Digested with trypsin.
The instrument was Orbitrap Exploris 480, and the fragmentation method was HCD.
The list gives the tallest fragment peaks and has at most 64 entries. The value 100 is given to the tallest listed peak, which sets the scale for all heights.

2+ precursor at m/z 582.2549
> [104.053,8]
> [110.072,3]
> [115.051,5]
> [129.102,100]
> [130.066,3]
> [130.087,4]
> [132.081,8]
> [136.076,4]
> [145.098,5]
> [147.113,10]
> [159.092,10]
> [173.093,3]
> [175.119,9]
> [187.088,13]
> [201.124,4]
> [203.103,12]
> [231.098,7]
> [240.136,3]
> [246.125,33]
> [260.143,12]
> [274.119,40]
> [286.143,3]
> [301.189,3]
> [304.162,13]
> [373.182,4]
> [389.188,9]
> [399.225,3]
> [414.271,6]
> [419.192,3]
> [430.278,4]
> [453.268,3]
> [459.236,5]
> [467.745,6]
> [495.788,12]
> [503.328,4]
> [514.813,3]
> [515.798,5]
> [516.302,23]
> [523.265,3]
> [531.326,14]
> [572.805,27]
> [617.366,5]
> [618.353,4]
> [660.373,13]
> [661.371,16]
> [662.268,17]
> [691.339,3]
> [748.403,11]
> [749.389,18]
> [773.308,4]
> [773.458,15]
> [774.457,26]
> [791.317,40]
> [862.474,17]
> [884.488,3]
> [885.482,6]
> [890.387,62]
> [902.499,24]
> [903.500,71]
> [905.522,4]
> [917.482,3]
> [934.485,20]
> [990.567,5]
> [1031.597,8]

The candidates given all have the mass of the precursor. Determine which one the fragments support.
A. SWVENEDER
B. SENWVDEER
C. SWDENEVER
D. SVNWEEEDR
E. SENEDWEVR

Pick A, SWVENEDER. The number of matched b and y ions is 6 for A, 2 for B, 4 for C, 2 for D and 1 for E.

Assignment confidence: firm
Peaks accounted for: 159.092 Imm-W; 175.119 y1; 246.125 a2; 274.119 b2; 304.162 y2; 419.192 y3; 773.308 y6-H2O; 791.317 y6; 890.387 y7
Further peaks fit a co-eluting peptide: MKELETAIAR, charge 2, m/z 581.32; its peaks: 260.143 b2; 389.188 b3; 430.278 y4; 531.326 y5; 660.373 y6; 773.458 y7; 902.499 y8